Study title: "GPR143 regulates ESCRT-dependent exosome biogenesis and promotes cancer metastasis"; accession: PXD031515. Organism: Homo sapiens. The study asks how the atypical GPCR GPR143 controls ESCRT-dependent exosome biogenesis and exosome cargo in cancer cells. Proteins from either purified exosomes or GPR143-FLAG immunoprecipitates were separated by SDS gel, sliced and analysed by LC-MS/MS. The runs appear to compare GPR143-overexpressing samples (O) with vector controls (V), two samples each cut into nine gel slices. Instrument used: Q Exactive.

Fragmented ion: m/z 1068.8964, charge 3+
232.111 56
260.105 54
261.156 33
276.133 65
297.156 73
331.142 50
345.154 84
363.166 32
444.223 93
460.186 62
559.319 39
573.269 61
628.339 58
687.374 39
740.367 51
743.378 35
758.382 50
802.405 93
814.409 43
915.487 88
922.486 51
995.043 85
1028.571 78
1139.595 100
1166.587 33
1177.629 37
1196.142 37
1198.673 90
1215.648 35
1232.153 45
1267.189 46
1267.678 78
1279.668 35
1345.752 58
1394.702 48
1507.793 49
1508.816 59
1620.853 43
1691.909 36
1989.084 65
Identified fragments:
- y6, 628.339
- y11, 1166.587
- y12 +L, 1279.668
- y13 +D, 1394.702
- y14 +L, 1507.793
- y15 +L, 1620.853
- y16 +A, 1691.909
- y19 +PSL, 1989.084
- y19 2+, 995.043
- y22 2+ +GTM, 1139.595
- y23 2+ +L, 1196.142
- y25 2+ +AA, 1267.189
- b2 +C(cam)V, 260.105
- b3 +A, 331.142
- b4 +E, 460.186
- b5 +L, 573.269
- b7 +VA, 743.378
- b8 +A, 814.409
- a2, 232.111
- y25 2+ isotope, 1267.678
- y14 isotope, 1508.816
Putative IDs:
  C(cam)VAELVAALGTMPSLALLDLSSNHLGPEGLR (99%)
Calculated monoisotopic mass: 3203.6683 Da
Explained intensity: 50%
Bonds covered: 16 of 30
Taxon: Homo sapiens
Neutral mass: 3203.667 Da
Residues whose order the peaks leave open: C1-V2, G10-M12, P13-L15, S21-L25, G26-R31